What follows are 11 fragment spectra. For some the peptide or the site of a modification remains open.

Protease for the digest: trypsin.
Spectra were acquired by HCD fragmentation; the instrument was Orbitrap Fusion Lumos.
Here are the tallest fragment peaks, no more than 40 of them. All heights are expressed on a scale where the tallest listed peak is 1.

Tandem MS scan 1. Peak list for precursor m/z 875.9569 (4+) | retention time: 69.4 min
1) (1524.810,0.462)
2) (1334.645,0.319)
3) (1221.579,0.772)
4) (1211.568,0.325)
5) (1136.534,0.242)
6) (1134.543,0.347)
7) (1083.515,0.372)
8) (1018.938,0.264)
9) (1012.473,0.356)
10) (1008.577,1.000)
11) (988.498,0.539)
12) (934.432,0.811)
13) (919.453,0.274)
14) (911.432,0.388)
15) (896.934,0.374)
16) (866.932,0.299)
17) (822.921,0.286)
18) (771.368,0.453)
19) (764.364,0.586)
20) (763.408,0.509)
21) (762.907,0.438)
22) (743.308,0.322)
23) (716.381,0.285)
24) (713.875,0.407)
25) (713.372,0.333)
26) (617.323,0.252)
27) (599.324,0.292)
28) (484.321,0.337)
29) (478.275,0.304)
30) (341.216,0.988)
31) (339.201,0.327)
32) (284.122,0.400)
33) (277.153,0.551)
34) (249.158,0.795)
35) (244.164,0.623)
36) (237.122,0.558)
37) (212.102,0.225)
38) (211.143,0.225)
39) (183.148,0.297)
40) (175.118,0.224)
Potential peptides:
  SKLDTFIQHAVNAVPVSGTSLISSLYGDSLSHR at M+1	0.90
Calculated monoisotopic mass: 3498.8107 Da
Assignments:
1) (1524.810,0.462) b14
2) (1334.645,0.319) y12
3) (1221.579,0.772) y11
4) (1211.568,0.325) unknown
5) (1136.534,0.242) unknown
6) (1134.543,0.347) y10
7) (1083.515,0.372) unknown
8) (1018.938,0.264) unknown
9) (1012.473,0.356) unknown
10) (1008.577,1.000) unknown
11) (988.498,0.539) y19^2
12) (934.432,0.811) y8
13) (919.453,0.274) unknown
14) (911.432,0.388) unknown
15) (896.934,0.374) unknown
16) (866.932,0.299) unknown
17) (822.921,0.286) unknown
18) (771.368,0.453) y7
19) (764.364,0.586) unknown
20) (763.408,0.509) b14^2 M+1
21) (762.907,0.438) b14^2
22) (743.308,0.322) unknown
23) (716.381,0.285) unknown
24) (713.875,0.407) b13^2 M+1
25) (713.372,0.333) b13^2
26) (617.323,0.252) unknown
27) (599.324,0.292) y5
28) (484.321,0.337) unknown
29) (478.275,0.304) unknown
30) (341.216,0.988) unknown
31) (339.201,0.327) unknown
32) (284.122,0.400) unknown
33) (277.153,0.551) unknown
34) (249.158,0.795) unknown
35) (244.164,0.623) unknown
36) (237.122,0.558) unknown
37) (212.102,0.225) unknown
38) (211.143,0.225) unknown
39) (183.148,0.297) unknown
40) (175.118,0.224) y1

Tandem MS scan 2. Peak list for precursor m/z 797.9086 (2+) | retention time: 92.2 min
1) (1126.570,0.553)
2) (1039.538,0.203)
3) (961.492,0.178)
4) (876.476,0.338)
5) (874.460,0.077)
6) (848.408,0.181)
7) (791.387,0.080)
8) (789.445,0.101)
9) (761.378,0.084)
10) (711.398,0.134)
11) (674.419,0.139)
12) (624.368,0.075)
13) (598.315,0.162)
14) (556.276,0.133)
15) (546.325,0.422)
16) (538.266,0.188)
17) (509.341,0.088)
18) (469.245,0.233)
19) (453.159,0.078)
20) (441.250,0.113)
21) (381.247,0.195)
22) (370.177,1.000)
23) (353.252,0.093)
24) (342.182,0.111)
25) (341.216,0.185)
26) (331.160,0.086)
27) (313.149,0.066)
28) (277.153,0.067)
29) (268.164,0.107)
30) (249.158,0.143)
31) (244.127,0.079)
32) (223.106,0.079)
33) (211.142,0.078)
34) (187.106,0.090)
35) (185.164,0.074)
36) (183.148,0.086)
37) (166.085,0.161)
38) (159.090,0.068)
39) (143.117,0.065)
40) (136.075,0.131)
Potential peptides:
  C[+39.9949]LLVSYSDKPLGLF	0.70
  none of these	0.30
Assignments:
1) (1126.570,0.553) y10
2) (1039.538,0.203) y9
3) (961.492,0.178) unknown
4) (876.476,0.338) y8
5) (874.460,0.077) unknown
6) (848.408,0.181) unknown
7) (791.387,0.080) unknown
8) (789.445,0.101) y7
9) (761.378,0.084) unknown
10) (711.398,0.134) unknown
11) (674.419,0.139) y6
12) (624.368,0.075) unknown
13) (598.315,0.162) unknown
14) (556.276,0.133) b5
15) (546.325,0.422) y5
16) (538.266,0.188) b5-H2O
17) (509.341,0.088) unknown
18) (469.245,0.233) b4
19) (453.159,0.078) int. SYSD
20) (441.250,0.113) a4
21) (381.247,0.195) int. PLGL
22) (370.177,1.000) b3
23) (353.252,0.093) unknown
24) (342.182,0.111) a3
25) (341.216,0.185) unknown
26) (331.160,0.086) int. SDK
27) (313.149,0.066) int. SDK-H2O
28) (277.153,0.067) unknown
29) (268.164,0.107) int. PLG
30) (249.158,0.143) unknown
31) (244.127,0.079) int. DK
32) (223.106,0.079) unknown
33) (211.142,0.078) int. PL
34) (187.106,0.090) int. VS
35) (185.164,0.074) unknown
36) (183.148,0.086) int. PL-CO
37) (166.085,0.161) y1
38) (159.090,0.068) unknown
39) (143.117,0.065) unknown
40) (136.075,0.131) imm Y

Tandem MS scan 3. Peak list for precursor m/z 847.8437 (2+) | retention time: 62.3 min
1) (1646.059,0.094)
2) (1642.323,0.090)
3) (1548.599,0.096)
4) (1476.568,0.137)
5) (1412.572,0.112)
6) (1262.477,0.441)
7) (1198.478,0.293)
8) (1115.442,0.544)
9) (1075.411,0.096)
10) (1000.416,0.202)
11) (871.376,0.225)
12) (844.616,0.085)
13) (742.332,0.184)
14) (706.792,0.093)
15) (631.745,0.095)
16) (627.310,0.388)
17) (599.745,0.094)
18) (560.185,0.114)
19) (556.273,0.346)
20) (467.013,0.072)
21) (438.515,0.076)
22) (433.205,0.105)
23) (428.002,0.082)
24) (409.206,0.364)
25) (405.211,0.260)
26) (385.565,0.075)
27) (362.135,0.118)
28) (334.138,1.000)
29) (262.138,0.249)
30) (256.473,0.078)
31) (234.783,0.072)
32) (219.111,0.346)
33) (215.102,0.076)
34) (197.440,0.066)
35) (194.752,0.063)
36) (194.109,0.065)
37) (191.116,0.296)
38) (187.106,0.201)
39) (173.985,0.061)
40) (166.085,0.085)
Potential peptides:
  FADVM[+15.9949]DEEDAFFDK	0.99
Calculated monoisotopic mass: 1693.6818 Da
Assignments:
1) (1646.059,0.094) unknown
2) (1642.323,0.090) unknown
3) (1548.599,0.096) unknown
4) (1476.568,0.137) y12
5) (1412.572,0.112) y12-CH4SO
6) (1262.477,0.441) y10
7) (1198.478,0.293) y10-CH4SO
8) (1115.442,0.544) y9
9) (1075.411,0.096) b10-CH4SO
10) (1000.416,0.202) y8
11) (871.376,0.225) y7
12) (844.616,0.085) unknown
13) (742.332,0.184) y6
14) (706.792,0.093) unknown
15) (631.745,0.095) y10^2
16) (627.310,0.388) y5
17) (599.745,0.094) y10-CH4SO^2
18) (560.185,0.114) unknown
19) (556.273,0.346) y4
20) (467.013,0.072) unknown
21) (438.515,0.076) unknown
22) (433.205,0.105) b4
23) (428.002,0.082) unknown
24) (409.206,0.364) y3
25) (405.211,0.260) a4
26) (385.565,0.075) unknown
27) (362.135,0.118) int. DVM[+15.9949]
28) (334.138,1.000) b3
29) (262.138,0.249) y2
30) (256.473,0.078) unknown
31) (234.783,0.072) unknown
32) (219.111,0.346) b2
33) (215.102,0.076) int. DV
34) (197.440,0.066) unknown
35) (194.752,0.063) unknown
36) (194.109,0.065) unknown
37) (191.116,0.296) a2
38) (187.106,0.201) int. DV-CO
39) (173.985,0.061) unknown
40) (166.085,0.085) unknown

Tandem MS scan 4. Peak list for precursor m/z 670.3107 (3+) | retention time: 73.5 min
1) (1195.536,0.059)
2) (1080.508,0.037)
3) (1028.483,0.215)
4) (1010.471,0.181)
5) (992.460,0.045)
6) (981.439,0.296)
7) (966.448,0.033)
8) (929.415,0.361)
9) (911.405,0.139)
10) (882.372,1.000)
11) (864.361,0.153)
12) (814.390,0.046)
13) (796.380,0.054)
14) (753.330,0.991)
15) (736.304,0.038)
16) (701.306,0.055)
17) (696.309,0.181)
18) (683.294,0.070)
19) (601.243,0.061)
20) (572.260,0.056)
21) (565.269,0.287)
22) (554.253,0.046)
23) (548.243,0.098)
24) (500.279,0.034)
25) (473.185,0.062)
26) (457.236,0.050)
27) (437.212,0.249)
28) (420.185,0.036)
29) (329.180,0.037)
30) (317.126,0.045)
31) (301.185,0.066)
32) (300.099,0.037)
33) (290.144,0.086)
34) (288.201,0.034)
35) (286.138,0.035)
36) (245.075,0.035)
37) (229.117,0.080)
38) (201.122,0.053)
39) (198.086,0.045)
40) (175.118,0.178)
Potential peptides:
  GTGLQDELDVVEGMQFDR	0.99
Calculated monoisotopic mass: 2007.9208 Da
Assignments:
1) (1195.536,0.059) y10
2) (1080.508,0.037) y9
3) (1028.483,0.215) b10
4) (1010.471,0.181) b10-H2O
5) (992.460,0.045) unknown
6) (981.439,0.296) y8
7) (966.448,0.033) unknown
8) (929.415,0.361) b9
9) (911.405,0.139) b9-H2O
10) (882.372,1.000) y7
11) (864.361,0.153) y7-H2O
12) (814.390,0.046) b8
13) (796.380,0.054) b8-H2O
14) (753.330,0.991) y6
15) (736.304,0.038) y6-NH3
16) (701.306,0.055) b7
17) (696.309,0.181) y5
18) (683.294,0.070) b7-H2O
19) (601.243,0.061) unknown
20) (572.260,0.056) b6
21) (565.269,0.287) y4
22) (554.253,0.046) b6-H2O
23) (548.243,0.098) y4-NH3
24) (500.279,0.034) unknown
25) (473.185,0.062) int. DELD
26) (457.236,0.050) b5
27) (437.212,0.249) y3
28) (420.185,0.036) y3-NH3
29) (329.180,0.037) b4
30) (317.126,0.045) int. GMQ
31) (301.185,0.066) a4
32) (300.099,0.037) unknown
33) (290.144,0.086) y2
34) (288.201,0.034) unknown
35) (286.138,0.035) int. VEG
36) (245.075,0.035) int. DE
37) (229.117,0.080) int. LD
38) (201.122,0.053) int. LD-CO
39) (198.086,0.045) b3-H2O
40) (175.118,0.178) y1

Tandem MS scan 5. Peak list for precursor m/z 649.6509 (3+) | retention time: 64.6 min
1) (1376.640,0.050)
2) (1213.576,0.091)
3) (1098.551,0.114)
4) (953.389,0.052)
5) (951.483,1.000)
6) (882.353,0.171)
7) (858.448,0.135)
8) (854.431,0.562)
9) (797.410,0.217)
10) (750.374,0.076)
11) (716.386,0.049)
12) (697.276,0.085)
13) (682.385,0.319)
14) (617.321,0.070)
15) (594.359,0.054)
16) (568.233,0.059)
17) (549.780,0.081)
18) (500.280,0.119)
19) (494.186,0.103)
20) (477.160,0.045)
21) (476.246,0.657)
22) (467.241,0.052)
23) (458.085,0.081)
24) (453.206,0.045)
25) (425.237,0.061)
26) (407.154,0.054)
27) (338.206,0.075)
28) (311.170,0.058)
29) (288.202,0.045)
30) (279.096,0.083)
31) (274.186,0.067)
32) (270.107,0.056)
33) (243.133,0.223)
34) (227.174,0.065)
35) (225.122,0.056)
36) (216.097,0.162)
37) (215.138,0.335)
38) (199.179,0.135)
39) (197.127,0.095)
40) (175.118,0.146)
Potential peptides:
  ELLSQYDFPGDDT[-18.0106]PIVR	0.45
  ELLSQYDFPGDD[-18.0106]TPIVR	0.40
  none of these	0.15
The doubt is over which residue is modified.
Assignments, assuming the first:
1) (1376.640,0.050) y12
2) (1213.576,0.091) y11
3) (1098.551,0.114) y10
4) (953.389,0.052) unknown
5) (951.483,1.000) y9
6) (882.353,0.171) unknown
7) (858.448,0.135) unknown
8) (854.431,0.562) y8
9) (797.410,0.217) y7
10) (750.374,0.076) unknown
11) (716.386,0.049) unknown
12) (697.276,0.085) unknown
13) (682.385,0.319) y6
14) (617.321,0.070) unknown
15) (594.359,0.054) unknown
16) (568.233,0.059) unknown
17) (549.780,0.081) y10^2
18) (500.280,0.119) unknown
19) (494.186,0.103) int. SQYD
20) (477.160,0.045) unknown
21) (476.246,0.657) y9^2
22) (467.241,0.052) y9-H2O^2
23) (458.085,0.081) unknown
24) (453.206,0.045) unknown
25) (425.237,0.061) b4-H2O
26) (407.154,0.054) int. QYD
27) (338.206,0.075) b3-H2O
28) (311.170,0.058) unknown
29) (288.202,0.045) unknown
30) (279.096,0.083) int. YD
31) (274.186,0.067) y2
32) (270.107,0.056) int. PGD
33) (243.133,0.223) b2
34) (227.174,0.065) int. LL
35) (225.122,0.056) b2-H2O
36) (216.097,0.162) int. SQ
37) (215.138,0.335) a2
38) (199.179,0.135) int. LL-CO
39) (197.127,0.095) unknown
40) (175.118,0.146) y1

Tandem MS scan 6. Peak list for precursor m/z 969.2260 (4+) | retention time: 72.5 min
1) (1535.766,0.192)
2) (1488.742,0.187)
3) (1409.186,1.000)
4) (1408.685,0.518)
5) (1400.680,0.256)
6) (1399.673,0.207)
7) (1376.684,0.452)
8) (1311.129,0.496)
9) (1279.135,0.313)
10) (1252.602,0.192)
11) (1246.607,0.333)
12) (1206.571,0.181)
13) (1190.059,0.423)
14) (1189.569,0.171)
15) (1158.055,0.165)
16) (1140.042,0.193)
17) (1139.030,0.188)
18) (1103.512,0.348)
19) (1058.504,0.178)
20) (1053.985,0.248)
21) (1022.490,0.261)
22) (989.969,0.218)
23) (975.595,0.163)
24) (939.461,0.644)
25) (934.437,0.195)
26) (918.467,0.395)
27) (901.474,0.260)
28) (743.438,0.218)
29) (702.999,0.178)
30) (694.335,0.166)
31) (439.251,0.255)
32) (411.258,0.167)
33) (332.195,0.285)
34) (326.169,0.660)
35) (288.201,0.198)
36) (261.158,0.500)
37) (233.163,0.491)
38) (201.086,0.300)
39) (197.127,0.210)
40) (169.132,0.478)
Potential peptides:
  FLAETDQGPVPVEITAVEDDHVVVDGNHM[+15.9949]LAGQNLK	0.35
  none of these	0.65
Assignments:
1) (1535.766,0.192) unknown
2) (1488.742,0.187) unknown
3) (1409.186,1.000) y26^2 M+1
4) (1408.685,0.518) y26^2
5) (1400.680,0.256) unknown
6) (1399.673,0.207) y26-H2O^2
7) (1376.684,0.452) y26-CH4SO^2
8) (1311.129,0.496) unknown
9) (1279.135,0.313) unknown
10) (1252.602,0.192) unknown
11) (1246.607,0.333) unknown
12) (1206.571,0.181) unknown
13) (1190.059,0.423) unknown
14) (1189.569,0.171) y22^2
15) (1158.055,0.165) unknown
16) (1140.042,0.193) unknown
17) (1139.030,0.188) y21^2
18) (1103.512,0.348) y20^2
19) (1058.504,0.178) b10
20) (1053.985,0.248) y19^2
21) (1022.490,0.261) unknown
22) (989.969,0.218) unknown
23) (975.595,0.163) unknown
24) (939.461,0.644) y26^3
25) (934.437,0.195) unknown
26) (918.467,0.395) unknown
27) (901.474,0.260) unknown
28) (743.438,0.218) y7
29) (702.999,0.178) y19^3
30) (694.335,0.166) unknown
31) (439.251,0.255) int. PVEI
32) (411.258,0.167) unknown
33) (332.195,0.285) b3
34) (326.169,0.660) int. PVE
35) (288.201,0.198) unknown
36) (261.158,0.500) b2
37) (233.163,0.491) a2
38) (201.086,0.300) unknown
39) (197.127,0.210) unknown
40) (169.132,0.478) unknown

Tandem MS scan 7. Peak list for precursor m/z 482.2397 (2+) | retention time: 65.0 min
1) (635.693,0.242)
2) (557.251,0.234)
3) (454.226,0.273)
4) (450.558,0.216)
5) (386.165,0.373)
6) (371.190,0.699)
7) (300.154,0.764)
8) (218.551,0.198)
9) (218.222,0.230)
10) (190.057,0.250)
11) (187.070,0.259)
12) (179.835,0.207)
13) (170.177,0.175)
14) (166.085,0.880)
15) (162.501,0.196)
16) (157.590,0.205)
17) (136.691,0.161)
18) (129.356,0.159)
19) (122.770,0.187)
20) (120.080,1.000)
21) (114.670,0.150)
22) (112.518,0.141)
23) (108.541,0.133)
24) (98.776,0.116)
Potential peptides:
  DAIAADQLF	0.99
Calculated monoisotopic mass: 962.4709 Da
Assignments:
1) (635.693,0.242) unknown
2) (557.251,0.234) b6
3) (454.226,0.273) unknown
4) (450.558,0.216) unknown
5) (386.165,0.373) int. AADQ
6) (371.190,0.699) b4
7) (300.154,0.764) b3
8) (218.551,0.198) unknown
9) (218.222,0.230) unknown
10) (190.057,0.250) unknown
11) (187.070,0.259) b2
12) (179.835,0.207) unknown
13) (170.177,0.175) unknown
14) (166.085,0.880) y1
15) (162.501,0.196) unknown
16) (157.590,0.205) unknown
17) (136.691,0.161) unknown
18) (129.356,0.159) unknown
19) (122.770,0.187) unknown
20) (120.080,1.000) imm F
21) (114.670,0.150) unknown
22) (112.518,0.141) unknown
23) (108.541,0.133) unknown
24) (98.776,0.116) unknown

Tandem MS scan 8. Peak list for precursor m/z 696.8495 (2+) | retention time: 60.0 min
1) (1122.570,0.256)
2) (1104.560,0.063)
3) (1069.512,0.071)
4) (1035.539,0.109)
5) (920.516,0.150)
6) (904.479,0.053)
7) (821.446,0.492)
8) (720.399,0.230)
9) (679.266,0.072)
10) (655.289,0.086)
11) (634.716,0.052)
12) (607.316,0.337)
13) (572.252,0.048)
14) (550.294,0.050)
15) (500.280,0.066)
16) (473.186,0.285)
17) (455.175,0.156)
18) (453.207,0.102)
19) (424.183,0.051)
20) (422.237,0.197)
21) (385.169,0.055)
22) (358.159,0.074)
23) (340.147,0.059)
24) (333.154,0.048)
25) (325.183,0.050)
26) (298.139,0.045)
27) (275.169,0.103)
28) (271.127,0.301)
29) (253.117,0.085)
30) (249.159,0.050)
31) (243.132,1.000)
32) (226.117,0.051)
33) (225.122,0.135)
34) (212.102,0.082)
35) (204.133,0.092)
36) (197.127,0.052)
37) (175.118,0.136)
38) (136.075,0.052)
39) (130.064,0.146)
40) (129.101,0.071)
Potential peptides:
  [+42.0106]-DLSDVTLGQFAGK	0.80
  none of these	0.20
Assignments:
1) (1122.570,0.256) y11
2) (1104.560,0.063) y11-H2O
3) (1069.512,0.071) unknown
4) (1035.539,0.109) y10
5) (920.516,0.150) y9
6) (904.479,0.053) unknown
7) (821.446,0.492) y8
8) (720.399,0.230) y7
9) (679.266,0.072) unknown
10) (655.289,0.086) b6-H2O
11) (634.716,0.052) unknown
12) (607.316,0.337) y6
13) (572.252,0.048) b5
14) (550.294,0.050) y5
15) (500.280,0.066) unknown
16) (473.186,0.285) b4
17) (455.175,0.156) b4-H2O
18) (453.207,0.102) unknown
19) (424.183,0.051) unknown
20) (422.237,0.197) y4
21) (385.169,0.055) unknown
22) (358.159,0.074) b3
23) (340.147,0.059) b3-H2O
24) (333.154,0.048) int. GQF
25) (325.183,0.050) unknown
26) (298.139,0.045) unknown
27) (275.169,0.103) y3
28) (271.127,0.301) b2
29) (253.117,0.085) b2-H2O
30) (249.159,0.050) unknown
31) (243.132,1.000) a2
32) (226.117,0.051) unknown
33) (225.122,0.135) unknown
34) (212.102,0.082) unknown
35) (204.133,0.092) y2
36) (197.127,0.052) unknown
37) (175.118,0.136) unknown
38) (136.075,0.052) unknown
39) (130.064,0.146) unknown
40) (129.101,0.071) y1-H2O

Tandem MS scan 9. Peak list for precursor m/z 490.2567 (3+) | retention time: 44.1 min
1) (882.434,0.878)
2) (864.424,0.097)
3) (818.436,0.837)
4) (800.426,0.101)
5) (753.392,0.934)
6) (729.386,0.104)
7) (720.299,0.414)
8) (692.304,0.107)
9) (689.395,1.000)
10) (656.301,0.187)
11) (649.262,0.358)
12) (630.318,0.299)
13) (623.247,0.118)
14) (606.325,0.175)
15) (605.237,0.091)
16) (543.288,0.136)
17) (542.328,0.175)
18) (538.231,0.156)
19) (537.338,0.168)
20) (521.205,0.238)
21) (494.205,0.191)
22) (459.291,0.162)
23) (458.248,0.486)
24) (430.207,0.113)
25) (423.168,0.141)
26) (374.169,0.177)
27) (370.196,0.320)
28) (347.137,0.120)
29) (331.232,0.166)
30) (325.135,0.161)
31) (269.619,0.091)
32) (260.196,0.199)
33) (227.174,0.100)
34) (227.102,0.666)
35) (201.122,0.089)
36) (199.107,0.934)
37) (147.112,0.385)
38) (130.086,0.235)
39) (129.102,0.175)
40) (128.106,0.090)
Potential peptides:
  [+42.0106]-LVDIEQVSSTHAK	0.40
  none of these	0.60
Assignments:
1) (882.434,0.878) unknown
2) (864.424,0.097) unknown
3) (818.436,0.837) unknown
4) (800.426,0.101) unknown
5) (753.392,0.934) unknown
6) (729.386,0.104) y7
7) (720.299,0.414) unknown
8) (692.304,0.107) unknown
9) (689.395,1.000) unknown
10) (656.301,0.187) unknown
11) (649.262,0.358) unknown
12) (630.318,0.299) y6
13) (623.247,0.118) unknown
14) (606.325,0.175) unknown
15) (605.237,0.091) unknown
16) (543.288,0.136) y5
17) (542.328,0.175) unknown
18) (538.231,0.156) unknown
19) (537.338,0.168) unknown
20) (521.205,0.238) unknown
21) (494.205,0.191) unknown
22) (459.291,0.162) unknown
23) (458.248,0.486) unknown
24) (430.207,0.113) unknown
25) (423.168,0.141) unknown
26) (374.169,0.177) unknown
27) (370.196,0.320) b3
28) (347.137,0.120) unknown
29) (331.232,0.166) unknown
30) (325.135,0.161) unknown
31) (269.619,0.091) unknown
32) (260.196,0.199) unknown
33) (227.174,0.100) a2
34) (227.102,0.666) unknown
35) (201.122,0.089) y2-NH3
36) (199.107,0.934) unknown
37) (147.112,0.385) y1
38) (130.086,0.235) y1-NH3
39) (129.102,0.175) y1-H2O
40) (128.106,0.090) a1

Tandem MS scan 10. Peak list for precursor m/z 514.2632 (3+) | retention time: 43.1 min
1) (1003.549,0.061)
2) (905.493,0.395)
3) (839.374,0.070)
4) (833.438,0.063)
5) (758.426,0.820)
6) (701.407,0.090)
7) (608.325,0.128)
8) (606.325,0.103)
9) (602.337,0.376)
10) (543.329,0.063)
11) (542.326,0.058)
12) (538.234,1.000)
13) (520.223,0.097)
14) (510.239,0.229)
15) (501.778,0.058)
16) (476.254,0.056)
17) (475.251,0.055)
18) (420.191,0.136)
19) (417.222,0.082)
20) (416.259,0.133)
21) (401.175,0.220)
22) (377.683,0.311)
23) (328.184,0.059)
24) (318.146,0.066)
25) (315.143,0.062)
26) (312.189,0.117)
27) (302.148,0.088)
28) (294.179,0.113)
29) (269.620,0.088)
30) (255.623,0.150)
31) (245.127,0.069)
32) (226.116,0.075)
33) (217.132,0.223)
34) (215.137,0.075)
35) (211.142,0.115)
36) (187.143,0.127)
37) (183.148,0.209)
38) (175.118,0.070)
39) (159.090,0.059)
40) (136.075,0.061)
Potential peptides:
  ERDHPFGVWQLR at M+1	0.99
Calculated monoisotopic mass: 1538.7742 Da
Assignments:
1) (1003.549,0.061) unknown
2) (905.493,0.395) y7
3) (839.374,0.070) b7
4) (833.438,0.063) unknown
5) (758.426,0.820) y6
6) (701.407,0.090) y5
7) (608.325,0.128) unknown
8) (606.325,0.103) unknown
9) (602.337,0.376) y4
10) (543.329,0.063) unknown
11) (542.326,0.058) unknown
12) (538.234,1.000) b4
13) (520.223,0.097) b4-H2O
14) (510.239,0.229) a4
15) (501.778,0.058) y8^2
16) (476.254,0.056) unknown
17) (475.251,0.055) unknown
18) (420.191,0.136) b7^2
19) (417.222,0.082) unknown
20) (416.259,0.133) y3
21) (401.175,0.220) b3
22) (377.683,0.311) unknown
23) (328.184,0.059) unknown
24) (318.146,0.066) b5^2
25) (315.143,0.062) int. WQ
26) (312.189,0.117) unknown
27) (302.148,0.088) int. PFG
28) (294.179,0.113) unknown
29) (269.620,0.088) b4^2
30) (255.623,0.150) unknown
31) (245.127,0.069) int. PF
32) (226.116,0.075) unknown
33) (217.132,0.223) int. PF-CO
34) (215.137,0.075) unknown
35) (211.142,0.115) unknown
36) (187.143,0.127) unknown
37) (183.148,0.209) unknown
38) (175.118,0.070) y1
39) (159.090,0.059) imm W
40) (136.075,0.061) unknown

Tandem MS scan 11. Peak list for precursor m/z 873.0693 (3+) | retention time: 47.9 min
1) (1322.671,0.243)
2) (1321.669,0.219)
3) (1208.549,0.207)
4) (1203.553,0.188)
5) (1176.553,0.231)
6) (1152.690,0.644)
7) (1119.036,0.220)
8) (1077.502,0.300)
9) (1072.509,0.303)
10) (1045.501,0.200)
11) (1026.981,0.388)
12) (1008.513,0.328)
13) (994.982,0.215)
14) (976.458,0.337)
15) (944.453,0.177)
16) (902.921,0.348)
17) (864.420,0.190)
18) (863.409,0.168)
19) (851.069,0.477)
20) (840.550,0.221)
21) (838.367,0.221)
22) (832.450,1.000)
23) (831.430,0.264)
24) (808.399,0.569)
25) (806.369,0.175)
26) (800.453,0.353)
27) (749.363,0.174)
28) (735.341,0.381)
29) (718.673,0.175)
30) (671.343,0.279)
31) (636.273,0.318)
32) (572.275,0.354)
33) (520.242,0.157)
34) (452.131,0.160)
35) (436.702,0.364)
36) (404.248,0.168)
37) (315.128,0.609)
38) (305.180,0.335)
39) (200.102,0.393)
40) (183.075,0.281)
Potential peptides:
  AQDFTTFKDGQ[+0.9840]TAMSIHVM[+15.9949]QGER at M+2	0.80
  AQDFTTFKDGQTAMSIHVM[+15.9949]QGER at M+3	0.10
A deamidated peptide is hard to tell from a heavier isotope of the unmodified one.
Assignments, assuming the first:
1) (1322.671,0.243) unknown
2) (1321.669,0.219) unknown
3) (1208.549,0.207) y21^2
4) (1203.553,0.188) y10
5) (1176.553,0.231) unknown
6) (1152.690,0.644) unknown
7) (1119.036,0.220) unknown
8) (1077.502,0.300) y19^2
9) (1072.509,0.303) y9
10) (1045.501,0.200) y19-CH4SO^2
11) (1026.981,0.388) y18^2
12) (1008.513,0.328) y9-CH4SO
13) (994.982,0.215) unknown
14) (976.458,0.337) y17^2
15) (944.453,0.177) y17-CH4SO^2
16) (902.921,0.348) y16^2
17) (864.420,0.190) unknown
18) (863.409,0.168) unknown
19) (851.069,0.477) precursor-CH4SO^3
20) (840.550,0.221) unknown
21) (838.367,0.221) unknown
22) (832.450,1.000) unknown
23) (831.430,0.264) unknown
24) (808.399,0.569) y7-CH4SO
25) (806.369,0.175) unknown
26) (800.453,0.353) unknown
27) (749.363,0.174) unknown
28) (735.341,0.381) y6
29) (718.673,0.175) unknown
30) (671.343,0.279) y6-CH4SO
31) (636.273,0.318) y5
32) (572.275,0.354) y5-CH4SO
33) (520.242,0.157) unknown
34) (452.131,0.160) unknown
35) (436.702,0.364) y7^2
36) (404.248,0.168) unknown
37) (315.128,0.609) b3
38) (305.180,0.335) unknown
39) (200.102,0.393) b2
40) (183.075,0.281) b2-NH3